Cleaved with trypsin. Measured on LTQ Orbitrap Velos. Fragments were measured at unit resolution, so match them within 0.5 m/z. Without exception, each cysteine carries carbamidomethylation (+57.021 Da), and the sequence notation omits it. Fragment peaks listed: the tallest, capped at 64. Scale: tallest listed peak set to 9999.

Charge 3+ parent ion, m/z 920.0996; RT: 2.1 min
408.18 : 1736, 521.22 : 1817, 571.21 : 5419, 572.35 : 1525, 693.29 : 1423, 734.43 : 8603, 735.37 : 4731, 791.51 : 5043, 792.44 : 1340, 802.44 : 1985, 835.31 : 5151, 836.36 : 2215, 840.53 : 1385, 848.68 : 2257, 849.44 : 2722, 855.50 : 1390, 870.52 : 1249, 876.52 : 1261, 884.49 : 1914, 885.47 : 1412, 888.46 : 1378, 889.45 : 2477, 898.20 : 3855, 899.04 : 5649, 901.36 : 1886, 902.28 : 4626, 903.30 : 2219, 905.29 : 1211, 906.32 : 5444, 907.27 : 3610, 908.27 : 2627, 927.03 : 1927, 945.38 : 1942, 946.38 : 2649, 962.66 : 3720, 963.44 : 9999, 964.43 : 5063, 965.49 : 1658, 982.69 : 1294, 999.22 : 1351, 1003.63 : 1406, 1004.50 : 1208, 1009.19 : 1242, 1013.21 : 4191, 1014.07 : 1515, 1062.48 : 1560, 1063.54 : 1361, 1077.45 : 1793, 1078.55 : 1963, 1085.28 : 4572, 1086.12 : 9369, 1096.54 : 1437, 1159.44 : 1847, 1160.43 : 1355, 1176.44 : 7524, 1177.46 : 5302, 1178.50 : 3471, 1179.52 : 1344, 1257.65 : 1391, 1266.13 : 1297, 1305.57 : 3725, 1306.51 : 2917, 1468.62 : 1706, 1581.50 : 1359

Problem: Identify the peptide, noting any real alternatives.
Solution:
1. NLGTYGDQDLVEYIDVGATYYFNK - almost certain

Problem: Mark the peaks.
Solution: 408.18 is y3 | 521.22 is a5 | 571.21 is y4 | 572.35 is y4 13C | 693.29 is a7 | 734.43 is y5 | 735.37 is y5 13C | 791.51 is b14(2+) | 835.31 is y6 | 836.36 is y6 13C | 888.46 is y7-H2O | 898.20 is y15(2+) or b16(2+) | 906.32 is y7 | 907.27 is y7 13C | 927.03 is b17(2+) | 945.38 is y8-H2O | 962.66 is b18(2+) | 963.44 is y8 | 1013.21 is b19(2+) | 1062.48 is y9 | 1077.45 is b10 | 1096.54 is y19-H2O(2+) | 1159.44 is b11-NH3 or y10-H2O | 1176.44 is b11 or b21(2+) | 1266.13 is y22(2+) | 1305.57 is b12 | 1468.62 is b13 | 1581.50 is b14

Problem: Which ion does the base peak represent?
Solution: Assignment for m/z 963.44: y8, i.e. the last 8 residues (GATYYFNK), charge 1+.

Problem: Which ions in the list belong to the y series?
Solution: y3, y4, y5, y6, y7, y8, y9 and y22.